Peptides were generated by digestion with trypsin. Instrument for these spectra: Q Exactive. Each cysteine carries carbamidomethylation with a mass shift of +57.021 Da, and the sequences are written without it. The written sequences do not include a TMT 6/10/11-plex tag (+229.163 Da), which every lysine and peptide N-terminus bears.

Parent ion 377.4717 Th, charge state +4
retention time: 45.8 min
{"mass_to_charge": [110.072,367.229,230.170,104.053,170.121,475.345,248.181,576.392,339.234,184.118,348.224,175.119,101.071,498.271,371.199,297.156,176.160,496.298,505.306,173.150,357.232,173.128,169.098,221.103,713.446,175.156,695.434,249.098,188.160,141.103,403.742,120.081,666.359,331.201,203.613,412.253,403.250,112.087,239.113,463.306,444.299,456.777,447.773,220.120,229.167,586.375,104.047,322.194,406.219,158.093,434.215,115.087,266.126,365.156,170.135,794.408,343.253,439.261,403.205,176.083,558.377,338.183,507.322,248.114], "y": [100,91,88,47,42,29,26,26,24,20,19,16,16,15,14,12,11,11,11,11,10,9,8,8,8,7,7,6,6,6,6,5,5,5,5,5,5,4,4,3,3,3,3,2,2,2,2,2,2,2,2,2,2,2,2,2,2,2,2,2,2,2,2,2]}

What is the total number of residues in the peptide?
The peptide is 9 residues long.

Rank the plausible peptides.
* HMPAQHTVK [firm, 99%]

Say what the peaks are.
101.071 = imm(Q), 104.053 = imm(M), 110.072 = imm(H), 141.103 = int PA-CO, 169.098 = int PA, 184.118 = b1++, 221.103 = int HT-H2O, 230.170 = intact tag, 239.113 = int HT, 266.126 = int QH, 297.156 = int PAQ, 338.183 = int HTV, 339.234 = a1, 348.224 = y4-H2O++, 357.232 = y4++, 367.229 = b1, 412.253 = y5-H2O++, 434.215 = int PAQH, 447.773 = y6-H2O++, 456.777 = y6++, 475.345 = y2, 496.298 = y7-H2O++, 498.271 = b2, 505.306 = y7++, 558.377 = y3-H2O, 576.392 = y3, 666.359 = b4, 695.434 = y4-H2O, 713.446 = y4

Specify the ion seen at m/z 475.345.
m/z 475.345 corresponds to y2, i.e. the last 2 residues (VK), charge 1+.